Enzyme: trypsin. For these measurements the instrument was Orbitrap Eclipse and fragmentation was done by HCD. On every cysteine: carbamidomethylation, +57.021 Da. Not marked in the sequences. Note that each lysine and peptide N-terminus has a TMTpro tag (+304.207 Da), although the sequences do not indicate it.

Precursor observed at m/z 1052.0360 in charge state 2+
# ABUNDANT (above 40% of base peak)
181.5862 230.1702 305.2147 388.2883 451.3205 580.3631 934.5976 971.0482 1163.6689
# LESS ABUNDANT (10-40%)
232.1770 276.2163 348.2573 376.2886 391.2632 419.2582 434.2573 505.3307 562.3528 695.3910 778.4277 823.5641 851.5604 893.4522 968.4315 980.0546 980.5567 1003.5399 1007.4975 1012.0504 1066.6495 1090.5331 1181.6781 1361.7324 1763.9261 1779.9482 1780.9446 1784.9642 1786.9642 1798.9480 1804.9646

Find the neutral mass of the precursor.
Subtract 1.00728 from the m/z and multiply the result by 2: 2102.057 Da.

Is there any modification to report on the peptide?
Yes, as follows: phosphorylation on T3 and oxidation on M6.

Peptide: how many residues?
The peptide has 9 residues.

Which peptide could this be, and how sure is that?
NKT[Phospho]NDM[Oxidation]DEK
Conf.: confident, 99%

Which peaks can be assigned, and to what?
305.21 = tag ion; 580.36 = y2; 451.32 = y1; 934.60 = b3-H3PO4; 1163.67 = b5-H3PO4; 419.26 = b1; 778.43 = y4-CH4SO; 851.56 = b2; 562.35 = y2-H2O; 695.39 = y3; 391.26 = a1; 1007.50 = y6-CH4SO; 823.56 = a2; 893.45 = y5-CH4SO

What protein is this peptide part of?
Secreted ookinete protein, putative (PF3D7_0108700, Q8I255), residues 926 to 934.

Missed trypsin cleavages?
1, namely after K2.

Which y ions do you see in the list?
y1, y2 and y3.

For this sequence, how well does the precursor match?
The computed m/z is 1052.0341; the error is therefore +1.8 ppm.